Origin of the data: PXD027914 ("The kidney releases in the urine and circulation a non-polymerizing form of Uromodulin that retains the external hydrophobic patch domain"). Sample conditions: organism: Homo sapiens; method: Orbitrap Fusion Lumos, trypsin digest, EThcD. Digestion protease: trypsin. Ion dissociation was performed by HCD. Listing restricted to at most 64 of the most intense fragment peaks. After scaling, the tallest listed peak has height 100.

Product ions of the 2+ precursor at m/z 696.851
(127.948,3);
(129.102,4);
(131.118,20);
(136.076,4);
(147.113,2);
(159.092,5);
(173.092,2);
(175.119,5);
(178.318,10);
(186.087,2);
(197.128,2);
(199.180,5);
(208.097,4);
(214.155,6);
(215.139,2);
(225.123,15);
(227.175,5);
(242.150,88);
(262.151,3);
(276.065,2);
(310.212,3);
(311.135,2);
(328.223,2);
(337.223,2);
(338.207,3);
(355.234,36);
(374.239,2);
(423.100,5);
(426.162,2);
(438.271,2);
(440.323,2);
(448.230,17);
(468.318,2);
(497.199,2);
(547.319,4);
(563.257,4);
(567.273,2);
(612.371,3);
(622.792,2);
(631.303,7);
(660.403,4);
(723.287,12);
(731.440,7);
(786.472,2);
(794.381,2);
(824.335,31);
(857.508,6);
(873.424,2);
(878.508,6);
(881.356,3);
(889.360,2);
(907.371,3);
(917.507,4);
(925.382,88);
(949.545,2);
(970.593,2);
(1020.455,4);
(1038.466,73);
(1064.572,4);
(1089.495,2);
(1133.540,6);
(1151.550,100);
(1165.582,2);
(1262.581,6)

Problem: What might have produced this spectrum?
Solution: LQLLTTC[+57.0215]DWSR
How sure: near certain
Other possibilities: -

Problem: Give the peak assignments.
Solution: y1 (175.119); y2 (262.151); y3 (448.230); y4 (563.257); y5 (723.287); y6 (824.335); y7 (925.382); y8 (1038.466); y9 (1151.550); b2 (242.150); b3 (355.234); b4 (468.318); y7-H2O (907.371); y8-H2O (1020.455); y9-H2O (1133.540); y9-H2O 2+ (567.273); y10-NH3 (1262.581); y10-H2O 2+ (631.303); b2-NH3 (225.123); b3-H2O (337.223); b3-NH3 (338.207); a2 (214.155); a4 (440.323); internal-LT-H2O (197.128); internal-LL-CO (199.180); internal-LT (215.139); internal-LL (227.175); internal-C[+57.0215]D (276.065); internal-LLT-H2O (310.212); internal-LLT (328.223); imm W (159.092)

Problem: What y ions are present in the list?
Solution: y1, y2, y3, y4, y5, y6, y7, y8 and y9.

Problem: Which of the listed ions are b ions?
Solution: b2, b3 and b4.

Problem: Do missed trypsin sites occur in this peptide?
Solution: No.